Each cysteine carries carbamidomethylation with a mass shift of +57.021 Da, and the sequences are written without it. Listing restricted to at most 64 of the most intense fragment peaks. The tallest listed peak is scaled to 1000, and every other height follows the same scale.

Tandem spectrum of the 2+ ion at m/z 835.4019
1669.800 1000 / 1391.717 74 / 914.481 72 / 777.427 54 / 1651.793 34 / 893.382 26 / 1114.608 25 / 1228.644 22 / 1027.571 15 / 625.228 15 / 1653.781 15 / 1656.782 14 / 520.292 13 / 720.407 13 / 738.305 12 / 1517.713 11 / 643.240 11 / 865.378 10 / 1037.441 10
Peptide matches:
1. YDYNSIHGSIFTPR [0.99]
PTMs: none | Formula: C76H108N20O23 | Monoisotopic mass: 1668.7896 Da | Precursor error: -0.2 ppm | Backbone bonds with an ion: 9 of 13 | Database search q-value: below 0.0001 | Neutral mass: 1668.789 Da | Stretches of unproven order: Y1-D2, F11-R14
Peak labels: 520.292: y4; 720.407: y6 +SI; 777.427: y7 +G; 914.481: y8 +H; 1027.571: y9 +I; 1114.608: y10 +S; 1228.644: y11 +N; 1391.717: y12 +Y; 643.240: b5; 893.382: b7 +IH; 1037.441: b9 +GS; 625.228: b5-H2O; 738.305: b6-H2O; 1669.800: precursor

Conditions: The biological material was derived from Flavobacterium johnsoniae. The proteins were cleaved with trypsin. Instrument = timsTOF Pro.